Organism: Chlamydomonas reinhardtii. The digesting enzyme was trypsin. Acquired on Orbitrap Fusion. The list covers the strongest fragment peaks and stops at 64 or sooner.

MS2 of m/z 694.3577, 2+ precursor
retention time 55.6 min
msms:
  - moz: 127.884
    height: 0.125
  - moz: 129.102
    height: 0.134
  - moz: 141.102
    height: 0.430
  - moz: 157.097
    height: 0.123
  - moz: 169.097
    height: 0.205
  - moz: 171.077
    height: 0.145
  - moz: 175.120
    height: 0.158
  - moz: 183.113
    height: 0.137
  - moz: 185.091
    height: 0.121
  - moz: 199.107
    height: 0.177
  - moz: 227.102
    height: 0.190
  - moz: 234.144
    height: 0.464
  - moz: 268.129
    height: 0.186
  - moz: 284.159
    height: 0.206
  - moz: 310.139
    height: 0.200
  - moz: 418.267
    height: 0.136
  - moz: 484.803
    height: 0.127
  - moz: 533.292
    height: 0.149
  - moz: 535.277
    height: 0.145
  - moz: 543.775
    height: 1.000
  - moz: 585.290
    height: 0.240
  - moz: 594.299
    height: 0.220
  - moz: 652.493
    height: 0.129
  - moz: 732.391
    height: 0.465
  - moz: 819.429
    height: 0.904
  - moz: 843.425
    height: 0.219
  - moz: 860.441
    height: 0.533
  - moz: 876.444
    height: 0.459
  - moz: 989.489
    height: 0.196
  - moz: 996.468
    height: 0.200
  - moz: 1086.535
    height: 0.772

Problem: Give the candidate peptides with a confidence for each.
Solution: LSTPEQAQDAISK
Assignment confidence: 0.99

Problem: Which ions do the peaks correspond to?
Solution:
  543.775 y10++
  1086.535 y10
  860.441 y8
  732.391 y7
  234.144 y2
  585.290 y11-H2O++
  594.299 y11++
  843.425 y8-NH3
  284.159 b3-H2O
  989.489 y9
  227.102 int(PE)
  199.107 int(TP)
  533.292 y5
  183.113 b2-H2O
  418.267 y4
  129.102 y1-H2O

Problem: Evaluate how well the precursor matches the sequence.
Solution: Referenced to the computed m/z of 694.3568, the error is +1.3 ppm.

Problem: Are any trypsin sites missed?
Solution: Count: 0.

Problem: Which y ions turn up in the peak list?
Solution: y2, y4, y5, y7, y8, y9, y10 and y11.